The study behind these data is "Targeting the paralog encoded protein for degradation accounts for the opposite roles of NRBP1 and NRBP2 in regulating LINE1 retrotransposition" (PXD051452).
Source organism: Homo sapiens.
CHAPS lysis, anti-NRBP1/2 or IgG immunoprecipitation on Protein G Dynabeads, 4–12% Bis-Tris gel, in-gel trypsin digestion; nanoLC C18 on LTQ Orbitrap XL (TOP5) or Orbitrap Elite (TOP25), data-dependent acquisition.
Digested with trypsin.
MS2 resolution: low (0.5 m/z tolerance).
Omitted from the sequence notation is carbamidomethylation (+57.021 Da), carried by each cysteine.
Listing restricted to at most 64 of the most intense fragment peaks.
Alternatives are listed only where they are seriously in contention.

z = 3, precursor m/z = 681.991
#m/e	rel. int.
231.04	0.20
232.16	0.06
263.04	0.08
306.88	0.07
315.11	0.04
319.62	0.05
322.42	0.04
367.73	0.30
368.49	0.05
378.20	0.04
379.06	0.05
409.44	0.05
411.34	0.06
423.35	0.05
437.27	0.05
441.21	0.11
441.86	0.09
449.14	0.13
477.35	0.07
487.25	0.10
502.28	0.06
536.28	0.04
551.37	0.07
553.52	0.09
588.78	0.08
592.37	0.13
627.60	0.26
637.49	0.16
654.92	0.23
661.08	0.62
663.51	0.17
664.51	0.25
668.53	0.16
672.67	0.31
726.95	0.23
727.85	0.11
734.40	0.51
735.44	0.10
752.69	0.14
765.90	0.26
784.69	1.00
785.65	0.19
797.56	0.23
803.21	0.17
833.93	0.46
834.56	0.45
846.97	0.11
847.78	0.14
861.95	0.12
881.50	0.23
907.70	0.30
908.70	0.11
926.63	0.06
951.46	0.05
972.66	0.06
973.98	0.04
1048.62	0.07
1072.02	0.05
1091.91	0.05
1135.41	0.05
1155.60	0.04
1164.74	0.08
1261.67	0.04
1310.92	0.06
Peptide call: [Delta:H(2)C(2)]-FGFVDAQKEDM[Oxidation]PPEHVR (0.85)
Modifications: an acetaldehyde adduct on the N-terminus and oxidation on M11 | Explained intensity: 45% | Cleavages seen: 11 of 16 | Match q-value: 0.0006 | Protein: Pre-mRNA-processing-splicing factor 8 (PRPF8, Q6P2Q9) | Organism: Homo sapiens | Precursor neutral mass: 2042.951 Da
Assignments:
  784.69 y13(2+)
  734.40 y6
  833.93 y14(2+)
  907.70 y15(2+)
  367.73 y6(2+)
  627.60 y10(2+)
  726.95 y12(2+)
  881.50 y7
  231.04 b2
  663.51 b6
  637.49 y5
  592.37 b5
  441.21 y7(2+)
  735.44 y6+i
  477.35 b4
  1048.62 b9
  926.63 b16-18(2+)
  411.34 y3
  378.20 b3